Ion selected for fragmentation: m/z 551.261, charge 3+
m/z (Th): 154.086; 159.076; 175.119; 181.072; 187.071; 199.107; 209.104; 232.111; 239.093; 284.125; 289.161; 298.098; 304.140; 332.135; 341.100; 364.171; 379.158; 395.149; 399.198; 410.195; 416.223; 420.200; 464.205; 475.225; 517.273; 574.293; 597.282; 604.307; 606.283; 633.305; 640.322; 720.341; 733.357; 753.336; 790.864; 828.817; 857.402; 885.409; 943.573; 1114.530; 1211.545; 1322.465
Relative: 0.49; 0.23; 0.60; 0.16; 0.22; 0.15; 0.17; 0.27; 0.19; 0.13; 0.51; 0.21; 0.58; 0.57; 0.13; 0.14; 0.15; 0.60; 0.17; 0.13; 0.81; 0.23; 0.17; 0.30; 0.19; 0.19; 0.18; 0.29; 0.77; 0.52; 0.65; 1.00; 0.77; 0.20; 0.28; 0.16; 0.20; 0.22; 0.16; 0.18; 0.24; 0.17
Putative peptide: ADGEVRQEYSTPSGR
Assignment confidence: very high, 99%
Formula: C67H106N22O27 | Monoisotopic mass: 1650.7598 Da | Backbone bonds with an ion: 8 of 14 | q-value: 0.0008 | Precursor neutral mass: 1650.761 Da | Order not fixed by the main ion series: G3-E4, V5-E8, P12-G14
Annotation: a2 at 159.076 | y1 at 175.119 | b2 at 187.071 | y4-NH3 at 399.198 | y4 at 416.223 | y5 at 517.273 | y6 at 604.307 | y11 2+ at 640.322 | y13 2+ at 733.357 | y14 2+ at 790.864 | b8 at 885.409

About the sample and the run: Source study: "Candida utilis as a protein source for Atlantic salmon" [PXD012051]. Source organism: Salmo salar. Experimental condition: material: blood plasma. The protease here was trypsin. Measurements were performed with Q Exactive as the instrument.